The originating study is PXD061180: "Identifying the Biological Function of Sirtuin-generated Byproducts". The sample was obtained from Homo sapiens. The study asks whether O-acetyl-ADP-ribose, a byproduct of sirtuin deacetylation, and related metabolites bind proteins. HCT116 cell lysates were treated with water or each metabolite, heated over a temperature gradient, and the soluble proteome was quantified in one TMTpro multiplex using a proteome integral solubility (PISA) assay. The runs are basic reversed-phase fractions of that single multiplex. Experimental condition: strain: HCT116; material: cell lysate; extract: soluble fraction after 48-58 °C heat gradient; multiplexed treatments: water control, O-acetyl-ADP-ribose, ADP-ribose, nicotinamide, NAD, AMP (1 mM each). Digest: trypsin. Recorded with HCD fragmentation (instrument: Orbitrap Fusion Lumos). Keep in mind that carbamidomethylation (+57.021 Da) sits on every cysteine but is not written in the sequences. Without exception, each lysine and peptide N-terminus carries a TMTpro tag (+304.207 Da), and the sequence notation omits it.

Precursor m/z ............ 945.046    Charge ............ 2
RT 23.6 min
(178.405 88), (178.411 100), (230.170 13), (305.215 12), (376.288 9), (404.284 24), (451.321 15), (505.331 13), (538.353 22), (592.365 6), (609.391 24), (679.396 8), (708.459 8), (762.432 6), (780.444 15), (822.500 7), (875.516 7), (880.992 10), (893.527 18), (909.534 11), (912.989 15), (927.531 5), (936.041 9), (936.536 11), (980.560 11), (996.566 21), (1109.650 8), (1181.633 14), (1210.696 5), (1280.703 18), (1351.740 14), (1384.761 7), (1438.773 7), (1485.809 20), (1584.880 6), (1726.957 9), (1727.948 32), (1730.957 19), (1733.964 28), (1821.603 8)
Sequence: VTSSTISSNVASK
Estimated confidence: firm, 99%
PTMs: only the fixed ones | Calculated monoisotopic mass: 1888.0763 Da | Share of listed intensity explained: 51% | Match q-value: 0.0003 | Organism: Homo sapiens | Neutral mass: 1888.077 Da | Termini: one end was not made by the enzyme | Order not shown by the fragments: none
Interpreted peaks: 305.215 whole tag; 376.288 a_1; 404.284 b_1; 451.321 y_1; 505.331 b_2; 538.353 y_2; 592.365 b_3; 609.391 y_3; 679.396 b_4; 708.459 y_4; 762.432 b_5-H2O; 780.444 b_5; 822.500 y_5; 875.516 b_6-H2O; 893.527 b_6; 909.534 y_6; 936.041 precursor-H2O 2+; 936.536 precursor-NH3 2+; 980.560 b_7; 996.566 y_7; 1109.650 y_8; 1181.633 b_9; 1210.696 y_9; 1280.703 b_10; 1351.740 b_11; 1384.761 y_11; 1438.773 b_12; 1485.809 y_12